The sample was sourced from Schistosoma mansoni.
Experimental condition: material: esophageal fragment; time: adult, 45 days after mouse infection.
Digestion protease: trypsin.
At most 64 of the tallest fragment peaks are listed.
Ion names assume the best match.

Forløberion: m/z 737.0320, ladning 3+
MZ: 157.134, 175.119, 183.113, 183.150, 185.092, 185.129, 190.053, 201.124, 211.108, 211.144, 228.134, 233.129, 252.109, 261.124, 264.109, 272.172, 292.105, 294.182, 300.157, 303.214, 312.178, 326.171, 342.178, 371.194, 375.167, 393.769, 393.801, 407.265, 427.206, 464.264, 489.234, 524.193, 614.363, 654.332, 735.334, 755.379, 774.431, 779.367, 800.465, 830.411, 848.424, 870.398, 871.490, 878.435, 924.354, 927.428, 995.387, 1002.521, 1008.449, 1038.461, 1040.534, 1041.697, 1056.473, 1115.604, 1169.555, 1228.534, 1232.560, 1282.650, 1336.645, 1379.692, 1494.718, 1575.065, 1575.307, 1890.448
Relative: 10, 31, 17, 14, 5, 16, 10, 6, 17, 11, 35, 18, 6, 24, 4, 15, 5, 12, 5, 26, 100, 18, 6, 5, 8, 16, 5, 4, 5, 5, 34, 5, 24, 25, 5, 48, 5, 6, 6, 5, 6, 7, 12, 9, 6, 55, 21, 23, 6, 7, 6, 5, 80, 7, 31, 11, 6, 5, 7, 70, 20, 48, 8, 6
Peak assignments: y1 175.12, y2 312.18, y3 427.21, y6 654.33, y7 755.38, y8 870.40, y9 927.43, y10 1056.47, y11 1169.56, y13 1379.69, y14 1494.72, b2 228.13, b3 342.18, b7 830.41, b9 1040.53, y10-H2O 1038.46, b2-NH3 211.11, internal PL-CO 183.15, internal PL 211.14, internal PY-CO 233.13, internal PY 261.12, internal IEG 300.16, internal IDP 326.17, internal NPY 375.17, internal PYID 489.23
Best candidate: LNNPYIDPLIEGDTGGIDHR
Confidence in the match: 99%
Alternatives: none in contention
Theoretical neutral mass: 2208.0811 Da | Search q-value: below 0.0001 | Species: Schistosoma mansoni | Measured neutral mass: 2208.074 Da | Order not shown by the fragments: L1-N2, P4-I6, P8-L9, G15-I17